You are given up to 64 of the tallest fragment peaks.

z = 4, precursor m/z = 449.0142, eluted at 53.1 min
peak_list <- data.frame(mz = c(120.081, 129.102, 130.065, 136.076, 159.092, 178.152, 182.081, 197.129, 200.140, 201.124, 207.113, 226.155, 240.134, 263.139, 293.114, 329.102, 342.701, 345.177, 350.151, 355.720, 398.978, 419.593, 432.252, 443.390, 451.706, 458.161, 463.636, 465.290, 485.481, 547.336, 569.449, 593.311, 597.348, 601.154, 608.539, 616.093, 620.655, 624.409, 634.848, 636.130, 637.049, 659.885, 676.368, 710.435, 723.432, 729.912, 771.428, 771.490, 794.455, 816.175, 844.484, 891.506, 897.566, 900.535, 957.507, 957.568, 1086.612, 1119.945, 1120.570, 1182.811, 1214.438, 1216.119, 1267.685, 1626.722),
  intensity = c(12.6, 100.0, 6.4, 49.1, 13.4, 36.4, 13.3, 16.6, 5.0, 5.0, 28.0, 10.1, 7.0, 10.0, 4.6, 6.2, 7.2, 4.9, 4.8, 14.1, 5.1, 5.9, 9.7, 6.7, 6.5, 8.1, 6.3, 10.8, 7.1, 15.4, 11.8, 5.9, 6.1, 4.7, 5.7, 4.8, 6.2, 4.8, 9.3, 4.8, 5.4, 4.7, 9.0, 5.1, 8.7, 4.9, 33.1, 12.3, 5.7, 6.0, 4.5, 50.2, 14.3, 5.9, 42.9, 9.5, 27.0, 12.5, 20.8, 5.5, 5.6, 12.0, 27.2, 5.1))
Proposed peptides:
1. SFIKEAILPSRQKIY (strong)
Mods: none
Chemical formula: C84H137N21O22
Intensity explained: 26%
Backbone bonds with an ion: 6 of 14
Source protein: Protein TEX261 (TEX261, Q6UWH6)
Residues: 182-196
Neutral mass: 1792.028 Da
Order taken from the database: S1-I3, K4-A6, R11-I14
Interpreted peaks: 120.081 -> immonium F | 136.076 -> immonium Y | 182.081 -> y1 | 207.113 -> a2 | 597.348 -> int(PSRQK) | 676.368 -> b6 | 710.435 -> int(PSRQKI) | 723.432 -> y12++ | 794.455 -> y6 | 891.506 -> y7 | 1086.612 -> b10

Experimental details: The sample derives from Homo sapiens. The sample: strain: ECN90 beta-cell line; material: pancreatic beta cells; treatment: interferon-alpha; fraction: odd HPLC fractions pool. Note that the peptides were measured with no protease digestion. Measurements were performed with Q Exactive HF as the instrument.